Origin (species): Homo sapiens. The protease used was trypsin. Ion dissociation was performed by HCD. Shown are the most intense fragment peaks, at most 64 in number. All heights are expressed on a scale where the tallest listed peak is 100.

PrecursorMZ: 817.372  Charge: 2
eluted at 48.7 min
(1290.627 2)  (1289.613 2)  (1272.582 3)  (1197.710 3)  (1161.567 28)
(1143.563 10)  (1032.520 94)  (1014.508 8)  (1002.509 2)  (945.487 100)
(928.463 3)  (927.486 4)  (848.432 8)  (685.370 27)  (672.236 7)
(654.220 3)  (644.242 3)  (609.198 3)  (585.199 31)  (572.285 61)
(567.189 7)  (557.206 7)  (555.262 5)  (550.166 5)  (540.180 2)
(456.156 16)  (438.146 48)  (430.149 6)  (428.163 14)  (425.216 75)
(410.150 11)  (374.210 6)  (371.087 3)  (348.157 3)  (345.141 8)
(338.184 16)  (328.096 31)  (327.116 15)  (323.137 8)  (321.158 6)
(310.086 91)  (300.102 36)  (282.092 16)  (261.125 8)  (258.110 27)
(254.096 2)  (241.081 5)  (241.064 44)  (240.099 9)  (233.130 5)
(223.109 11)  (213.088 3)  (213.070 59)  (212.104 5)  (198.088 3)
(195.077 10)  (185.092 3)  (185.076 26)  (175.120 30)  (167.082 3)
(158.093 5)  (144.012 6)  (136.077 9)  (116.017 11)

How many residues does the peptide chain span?
Residues: 13.

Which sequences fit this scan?
C[Carbamidomethyl]PSQESPYLFSYR
Posterior probability: 99%

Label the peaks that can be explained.
* 945.49 = y7
* 1032.52 = y8
* 425.22 = y3
* 572.29 = y4
* 585.20 = b5-NH3
* 175.12 = y1
* 1161.57 = y9
* 685.37 = y5
* 258.11 = QE internal
* 338.18 = y2
* 456.16 = b4-NH3
* 327.12 = b3-H2O
* 1143.56 = y9-H2O
* 136.08 = imm Y
* 240.10 = QE-H2O internal
* 848.43 = y6
* 345.14 = SQE internal
* 1014.51 = y8-H2O
* 261.13 = PY internal
* 672.24 = b6-NH3
* 321.16 = y2-NH3
* 374.21 = PYL internal
* 158.09 = y1-NH3
* 233.13 = PY-CO internal
* 555.26 = y4-NH3
* 348.16 = SPY internal
* 928.46 = y7-NH3
* 185.09 = PS internal
* 167.08 = PS-H2O internal
* 1290.63 = y10 M+1
* 1289.61 = y10